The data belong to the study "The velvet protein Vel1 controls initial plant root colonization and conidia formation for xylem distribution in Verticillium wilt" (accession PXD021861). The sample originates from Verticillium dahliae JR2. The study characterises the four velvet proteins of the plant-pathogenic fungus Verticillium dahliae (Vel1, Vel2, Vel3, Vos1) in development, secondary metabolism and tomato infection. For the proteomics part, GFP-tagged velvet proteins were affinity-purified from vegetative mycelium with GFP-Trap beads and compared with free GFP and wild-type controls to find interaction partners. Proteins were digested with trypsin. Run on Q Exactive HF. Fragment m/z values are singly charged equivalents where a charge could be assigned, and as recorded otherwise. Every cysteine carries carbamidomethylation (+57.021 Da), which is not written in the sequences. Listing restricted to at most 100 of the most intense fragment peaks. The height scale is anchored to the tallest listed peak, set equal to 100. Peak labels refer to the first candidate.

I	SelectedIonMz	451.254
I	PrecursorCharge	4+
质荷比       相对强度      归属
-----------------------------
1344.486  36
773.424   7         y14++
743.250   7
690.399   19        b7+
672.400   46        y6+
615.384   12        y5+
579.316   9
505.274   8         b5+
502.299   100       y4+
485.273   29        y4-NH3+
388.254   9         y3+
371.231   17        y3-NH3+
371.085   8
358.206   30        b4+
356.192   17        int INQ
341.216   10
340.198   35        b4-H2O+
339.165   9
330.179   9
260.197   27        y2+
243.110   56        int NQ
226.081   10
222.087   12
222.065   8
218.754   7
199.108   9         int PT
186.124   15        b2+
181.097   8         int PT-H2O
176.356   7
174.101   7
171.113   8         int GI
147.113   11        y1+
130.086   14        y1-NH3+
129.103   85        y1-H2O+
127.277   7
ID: KGATFGKPTNQGINQLK
Reliability: 0.99
Modifications: none; Formula: C79H132N24O24; Monoisotopic mass: 1800.9846 Da; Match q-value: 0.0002